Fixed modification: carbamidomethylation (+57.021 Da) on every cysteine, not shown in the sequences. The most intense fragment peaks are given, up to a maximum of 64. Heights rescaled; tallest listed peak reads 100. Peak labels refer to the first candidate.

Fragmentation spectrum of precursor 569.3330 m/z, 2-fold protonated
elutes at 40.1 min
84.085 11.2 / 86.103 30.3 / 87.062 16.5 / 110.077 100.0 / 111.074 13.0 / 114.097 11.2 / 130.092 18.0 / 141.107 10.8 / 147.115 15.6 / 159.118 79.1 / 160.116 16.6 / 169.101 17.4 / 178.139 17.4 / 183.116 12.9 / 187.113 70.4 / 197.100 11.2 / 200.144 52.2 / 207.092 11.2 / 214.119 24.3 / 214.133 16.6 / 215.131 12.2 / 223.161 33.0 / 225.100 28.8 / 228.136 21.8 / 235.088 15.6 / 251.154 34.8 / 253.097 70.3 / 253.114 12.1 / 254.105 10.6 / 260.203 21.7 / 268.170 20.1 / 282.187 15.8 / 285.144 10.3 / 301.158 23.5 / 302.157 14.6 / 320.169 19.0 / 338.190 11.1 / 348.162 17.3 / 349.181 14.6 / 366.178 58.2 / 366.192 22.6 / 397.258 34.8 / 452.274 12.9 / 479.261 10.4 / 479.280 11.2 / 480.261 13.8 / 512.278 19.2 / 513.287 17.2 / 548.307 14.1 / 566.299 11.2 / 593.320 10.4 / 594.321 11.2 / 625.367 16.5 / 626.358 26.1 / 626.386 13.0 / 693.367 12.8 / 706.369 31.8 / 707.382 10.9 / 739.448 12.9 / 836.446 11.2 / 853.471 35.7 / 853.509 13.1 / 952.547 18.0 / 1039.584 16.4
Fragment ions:
- y1 +K, 147.12
- y2 +I, 260.20
- y3 +H, 397.26
- y4 +D, 512.28
- y5 +L, 625.37
- b2 +VS, 187.11
- b5 +VNI, 513.29
- b6 +L, 626.39
- b2-H2O, 169.10
- b3-H2O, 268.17
- a2, 159.12
- int. LDH, 366.18
- int. ILDH, 479.26
Peptide: VSVNILDHIK
Assignment confidence: 99%
Competing matches: n/a
PTMs: none
Formula: C51H88N14O15
Calculated monoisotopic mass: 1136.6554 Da
Precursor error: -3.4 ppm
Matched intensity: 28%
Cleavages seen: 6 of 9
From protein: Ribosome-recycling factor (frr, P56398)
Location: 32-41
Stretches of unproven order: V1-S2, V3-I5

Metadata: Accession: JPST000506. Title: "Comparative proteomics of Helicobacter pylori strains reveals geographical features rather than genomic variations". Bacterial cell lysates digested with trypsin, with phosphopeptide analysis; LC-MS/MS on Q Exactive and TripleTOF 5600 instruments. Sample conditions: organism: Helicobacter pylori. Protease for the digest: trypsin.